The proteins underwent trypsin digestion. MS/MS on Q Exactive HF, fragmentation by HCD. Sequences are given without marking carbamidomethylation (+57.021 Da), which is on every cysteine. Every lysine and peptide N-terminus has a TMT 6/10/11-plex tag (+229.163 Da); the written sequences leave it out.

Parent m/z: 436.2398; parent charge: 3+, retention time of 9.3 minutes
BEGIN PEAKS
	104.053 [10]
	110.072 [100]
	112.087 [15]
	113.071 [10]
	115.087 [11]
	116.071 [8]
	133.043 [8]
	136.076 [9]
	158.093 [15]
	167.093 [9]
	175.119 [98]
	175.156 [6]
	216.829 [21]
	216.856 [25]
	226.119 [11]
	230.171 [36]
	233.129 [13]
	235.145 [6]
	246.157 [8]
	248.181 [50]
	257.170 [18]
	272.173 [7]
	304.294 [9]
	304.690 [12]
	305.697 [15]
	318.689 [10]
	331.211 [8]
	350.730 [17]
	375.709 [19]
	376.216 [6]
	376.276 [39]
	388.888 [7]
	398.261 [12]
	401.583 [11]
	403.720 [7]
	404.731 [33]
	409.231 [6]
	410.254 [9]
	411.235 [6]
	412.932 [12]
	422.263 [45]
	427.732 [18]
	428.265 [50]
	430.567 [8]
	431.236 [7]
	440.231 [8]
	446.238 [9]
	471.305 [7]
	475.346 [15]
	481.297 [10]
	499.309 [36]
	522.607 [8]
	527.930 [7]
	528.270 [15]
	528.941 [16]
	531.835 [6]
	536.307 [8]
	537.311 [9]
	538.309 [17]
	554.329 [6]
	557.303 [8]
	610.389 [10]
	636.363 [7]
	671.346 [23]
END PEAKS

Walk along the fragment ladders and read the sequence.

Precursor record: m/z 436.2398 | charge 3+ | neutral mass 1305.698 Da.

y ladder as read from the C-terminus, with water plus a proton (19.018) as the base:
y1 175.119: +156.101 = R
y 331.211: +156.092 = tentatively R, or G + V, order unknown
y 428.265: +97.054 = P
y 557.303: +129.038 = E
y 671.346: +114.043 = N
Gap between the last y ion and the whole peptide (MH+): 635.36 = an unresolved gap

Beginning at a proton (1.007), read the b ions from the N-terminus:
b2 398.261: +397.254 = tentatively A + P, after taking off the terminal +229.16, order unknown
b3 499.309: +101.048 = T
b4 636.363: +137.054 = H

From these steps alone: [gap 397.254]THNEP[gap 156.092]R.

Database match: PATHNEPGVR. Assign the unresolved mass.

397.254 Da is (+229.16)-PA, whose residues add up to 397.253.
156.092 Da is GV, whose residues add up to 156.090.
Total: 1305.699 Da calculated, 1305.698 Da from the precursor.

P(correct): 99%
Peak labels:
| m/z | ion |
|---|---|
| 175.119 | y1 |
| 331.211 | y3 |
| 428.265 | y4 |
| 557.303 | y5 |
| 671.346 | y6 |
| 398.261 | b2 |
| 499.309 | b3 |
| 636.363 | b4 |
| 318.689 | b4++ |
| 375.709 | b5++ |
| 440.231 | b6++ |
| 158.093 | y1-NH3 |
| 410.254 | y4-H2O |
| 411.235 | y4-NH3 |
| 481.297 | b3-H2O |
| 471.305 | a3 |
| 430.567 | prec-NH3+++ |
| 110.072 | Imm-H |
| 112.087 | Imm-R-NH3 |
| 230.171 | whole tag |